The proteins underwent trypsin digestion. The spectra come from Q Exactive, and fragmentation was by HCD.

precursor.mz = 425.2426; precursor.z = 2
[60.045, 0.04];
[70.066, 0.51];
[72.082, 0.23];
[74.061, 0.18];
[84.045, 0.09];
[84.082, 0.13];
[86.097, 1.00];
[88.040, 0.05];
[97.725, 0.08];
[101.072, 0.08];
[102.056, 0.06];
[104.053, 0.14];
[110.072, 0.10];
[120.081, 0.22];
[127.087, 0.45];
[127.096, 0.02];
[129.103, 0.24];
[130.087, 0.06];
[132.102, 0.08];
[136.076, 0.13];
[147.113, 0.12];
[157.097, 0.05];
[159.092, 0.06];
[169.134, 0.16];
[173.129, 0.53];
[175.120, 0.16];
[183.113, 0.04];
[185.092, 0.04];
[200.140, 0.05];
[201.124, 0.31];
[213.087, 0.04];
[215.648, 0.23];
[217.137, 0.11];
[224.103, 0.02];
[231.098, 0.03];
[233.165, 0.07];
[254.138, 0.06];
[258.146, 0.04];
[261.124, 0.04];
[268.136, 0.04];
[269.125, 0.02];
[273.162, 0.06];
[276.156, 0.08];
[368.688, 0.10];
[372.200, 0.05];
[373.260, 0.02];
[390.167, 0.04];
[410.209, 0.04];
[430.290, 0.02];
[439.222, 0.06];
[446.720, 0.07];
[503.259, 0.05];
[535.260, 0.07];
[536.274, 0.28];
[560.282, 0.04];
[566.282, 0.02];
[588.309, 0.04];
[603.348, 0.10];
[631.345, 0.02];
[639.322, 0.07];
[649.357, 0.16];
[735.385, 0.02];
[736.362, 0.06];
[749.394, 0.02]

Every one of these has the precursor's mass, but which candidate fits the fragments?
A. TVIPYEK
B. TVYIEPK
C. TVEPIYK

Select A (TVIPYEK).

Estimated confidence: 90%
Not ruled out: TVLPYEK, 5%
Peaks accounted for under the best match:
  70.066 immonium P
  72.082 immonium V
  74.061 a1
  84.045 immonium E-H2O
  84.082 immonium K-NH3
  86.097 immonium L/I
  102.056 immonium E
  129.103 y1-H2O
  130.087 y1-NH3
  136.076 immonium Y
  147.113 y1
  173.129 a2
  183.113 b2-H2O
  201.124 b2
  258.146 y2-H2O
  261.124 internal PY
  276.156 y2
  390.167 internal PYE
  439.222 y3
  536.274 y4
  631.345 y5-H2O
  649.357 y5